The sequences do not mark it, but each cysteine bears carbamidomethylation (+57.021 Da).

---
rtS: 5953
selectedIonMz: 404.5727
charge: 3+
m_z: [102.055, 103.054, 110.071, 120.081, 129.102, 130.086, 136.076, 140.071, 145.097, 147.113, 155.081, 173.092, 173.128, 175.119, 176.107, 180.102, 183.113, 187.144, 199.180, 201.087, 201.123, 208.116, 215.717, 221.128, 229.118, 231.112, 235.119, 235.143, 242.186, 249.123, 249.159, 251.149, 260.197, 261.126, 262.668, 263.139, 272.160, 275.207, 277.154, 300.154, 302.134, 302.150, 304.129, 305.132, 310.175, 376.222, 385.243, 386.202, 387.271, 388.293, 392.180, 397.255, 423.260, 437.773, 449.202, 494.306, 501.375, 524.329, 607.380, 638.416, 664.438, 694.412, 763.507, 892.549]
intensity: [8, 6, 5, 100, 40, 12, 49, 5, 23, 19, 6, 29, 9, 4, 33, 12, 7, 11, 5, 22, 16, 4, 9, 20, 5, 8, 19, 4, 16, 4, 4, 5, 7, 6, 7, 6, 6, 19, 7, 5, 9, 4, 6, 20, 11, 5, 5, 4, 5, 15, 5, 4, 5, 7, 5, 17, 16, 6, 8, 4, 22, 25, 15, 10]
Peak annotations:
* 147.113 = y1
* 275.207 = y2
* 388.293 = y3
* 501.375 = y4
* 664.438 = y5
* 763.507 = y6
* 892.549 = y7
* 249.123 = b2
* 449.202 = b4
* 129.102 = y1-18
* 130.086 = y1-17
* 437.773 = y7-18^2+
* 231.112 = b2-18
* 302.150 = b3-18
* 221.128 = a2
* 300.154 = int(AEV)
* 302.134 = int(TAE)
* 376.222 = int(VYI)
* 392.180 = int(EVY)
* 102.055 = imm(E)
* 120.081 = imm(F)
* 136.076 = imm(Y)
Possible sequences:
1) FTAEVYILKK, 0.99
Formula: C59H94N12O15; Theoretical neutral mass: 1210.6962 Da; Mass error: +0.1 ppm; Share of listed intensity explained: 49%; Backbone bonds with an ion: 8 of 9; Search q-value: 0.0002; Observed mass: 1210.696 Da

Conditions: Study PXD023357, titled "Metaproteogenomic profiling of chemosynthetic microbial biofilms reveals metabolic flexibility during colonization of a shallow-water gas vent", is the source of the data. Sample conditions: organism: microbial mat metagenome (Epsilon- and Gammaproteobacteria); material: filamentous microbial biofilm; setting: shallow-water marine gas vent, about 3 m depth; extract: total protein, Laemmli buffer and urea, in-gel trypsin digest; method: label-free nanoLC-MS/MS, C18, Q Exactive HF, data-dependent acquisition. Protease: trypsin.